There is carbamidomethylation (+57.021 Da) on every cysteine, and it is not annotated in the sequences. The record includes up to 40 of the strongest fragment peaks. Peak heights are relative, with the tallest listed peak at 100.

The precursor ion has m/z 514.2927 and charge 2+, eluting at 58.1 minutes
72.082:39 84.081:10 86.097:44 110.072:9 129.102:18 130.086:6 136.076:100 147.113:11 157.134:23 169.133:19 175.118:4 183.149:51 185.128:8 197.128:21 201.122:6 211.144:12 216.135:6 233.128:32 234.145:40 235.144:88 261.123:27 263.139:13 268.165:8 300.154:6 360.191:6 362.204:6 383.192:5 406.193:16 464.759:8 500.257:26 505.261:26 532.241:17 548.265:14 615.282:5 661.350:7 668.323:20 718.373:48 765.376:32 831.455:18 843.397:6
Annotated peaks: 147.11 y1 +K, 362.20 y3 +NT, 548.27 y5 +GE, 661.35 y6 +I, 718.37 y7 +G, 831.46 y8 +I, 464.76 y9²⁺ +P, 197.13 b2 +VP, 129.10 y1-H2O, 130.09 y1-NH3, 169.13 a2, 268.17 internal PIG, 300.15 internal IGE, 72.08 Imm-V, 84.08 Imm-K-NH3, 86.10 Imm-L/I
Suggested sequence: VPIGIGENTK (secure)
Mods: none; Monoisotopic mass: 1026.5710 Da; Backbone bonds with an ion: 7 of 9; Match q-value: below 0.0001; Observed mass: 1026.571 Da

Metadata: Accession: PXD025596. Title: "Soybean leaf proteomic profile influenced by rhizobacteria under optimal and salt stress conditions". The sample was prepared from Glycine max. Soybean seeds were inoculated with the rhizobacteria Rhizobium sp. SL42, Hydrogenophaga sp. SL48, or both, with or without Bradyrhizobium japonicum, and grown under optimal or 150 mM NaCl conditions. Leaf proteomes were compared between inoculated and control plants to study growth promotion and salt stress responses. Protease used: trypsin. Tandem mass spectra were obtained on Q Exactive HF.